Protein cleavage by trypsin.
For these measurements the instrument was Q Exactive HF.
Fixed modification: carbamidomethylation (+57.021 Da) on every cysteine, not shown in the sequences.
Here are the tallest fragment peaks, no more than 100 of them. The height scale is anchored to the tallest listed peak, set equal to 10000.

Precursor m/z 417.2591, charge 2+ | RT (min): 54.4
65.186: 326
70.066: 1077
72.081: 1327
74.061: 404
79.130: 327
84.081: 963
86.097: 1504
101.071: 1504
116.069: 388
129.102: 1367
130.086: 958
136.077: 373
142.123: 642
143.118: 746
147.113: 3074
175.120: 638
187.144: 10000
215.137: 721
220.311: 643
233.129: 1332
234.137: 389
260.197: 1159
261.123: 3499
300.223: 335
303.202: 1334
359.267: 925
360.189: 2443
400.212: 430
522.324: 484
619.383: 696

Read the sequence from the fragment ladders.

Precursor m/z 417.2591, charge 2+, neutral mass 832.504 Da.

Beginning at water plus a proton (19.018), read the y ions from the C-terminus:
y1 147.113: +128.095 = K
y2 260.197: +113.084 = L/I
y3 359.267: +99.070 = V
y4 522.324: +163.057 = Y
y5 619.383: +97.059 = P
Subtracting the last y ion from MH+: 214.13 = a gap that may be L/I + T (this step gives no order)

Combined: <gap 214.13>PYVLK. These steps give only the mass of each gap. Each L may be isoleucine.

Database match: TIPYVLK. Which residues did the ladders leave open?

TI weighs 214.132, for the gap of 214.13.
The whole peptide comes to 832.506 Da, against 832.504 measured.

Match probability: 0.98
Peak annotations: 187.144 -> a2, 261.123 -> internal PY, 147.113 -> y1, 360.189 -> internal PYV, 86.097 -> immonium L/I, 129.102 -> y1-18, 233.129 -> internal PY-28, 72.081 -> immonium V, 260.197 -> y2, 70.066 -> immonium P, 84.081 -> immonium K-17, 130.086 -> y1-17, 359.267 -> y3, 215.137 -> b2, 619.383 -> y5, 522.324 -> y4, 74.061 -> a1, 136.077 -> immonium Y